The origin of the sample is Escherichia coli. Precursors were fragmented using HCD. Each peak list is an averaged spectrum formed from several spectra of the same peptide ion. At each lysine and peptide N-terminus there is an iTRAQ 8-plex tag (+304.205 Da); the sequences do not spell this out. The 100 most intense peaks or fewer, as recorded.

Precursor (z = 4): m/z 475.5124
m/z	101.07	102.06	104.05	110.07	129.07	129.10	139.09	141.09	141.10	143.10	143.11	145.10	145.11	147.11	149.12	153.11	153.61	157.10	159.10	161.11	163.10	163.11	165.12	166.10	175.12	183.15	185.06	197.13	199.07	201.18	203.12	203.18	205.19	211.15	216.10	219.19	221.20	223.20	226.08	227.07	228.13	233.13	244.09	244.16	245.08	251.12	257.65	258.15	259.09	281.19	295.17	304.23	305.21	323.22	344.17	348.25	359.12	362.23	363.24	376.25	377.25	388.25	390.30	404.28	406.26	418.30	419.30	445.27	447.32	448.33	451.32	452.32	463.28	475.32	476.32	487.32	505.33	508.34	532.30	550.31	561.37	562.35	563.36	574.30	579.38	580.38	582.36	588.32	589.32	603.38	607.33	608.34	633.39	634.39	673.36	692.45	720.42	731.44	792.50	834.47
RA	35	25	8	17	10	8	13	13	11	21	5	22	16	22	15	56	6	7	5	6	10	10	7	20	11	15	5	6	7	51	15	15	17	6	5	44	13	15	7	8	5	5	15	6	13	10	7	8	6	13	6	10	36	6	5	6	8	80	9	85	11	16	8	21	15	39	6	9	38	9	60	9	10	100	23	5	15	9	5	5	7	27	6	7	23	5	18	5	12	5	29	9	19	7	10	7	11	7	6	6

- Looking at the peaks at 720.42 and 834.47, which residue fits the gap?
  Observed 114.05, residue mass 114.04, matched to asparagine (N).

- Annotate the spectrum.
  451.32 y1+ | 579.38 y2+ | 376.25 b1+ | 463.28 b2+ | 550.31 b3+ | 607.33 b4+ | 720.42 b5+ | 834.47 b6+ | 561.37 y2-H2O+ | 562.35 y2-NH3+ | 445.27 b2-H2O+ | 532.30 b3-H2O+ | 589.32 b4-H2O+ | 348.25 a1+ | 258.15 int(SGL) | 359.12 int(NED) | 101.07 Imm-Q | 102.06 Imm-E | 305.21 intact tag | 377.25 b1+ iso1 | 452.32 y1+ iso1 | 563.36 y2-NH3+ iso1 | 580.38 y2+ iso1 | 608.34 b4+ iso1

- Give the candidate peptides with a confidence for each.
  ASSGLNEDEIQK
Assignment confidence: secure

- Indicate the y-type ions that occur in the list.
  y1 and y2.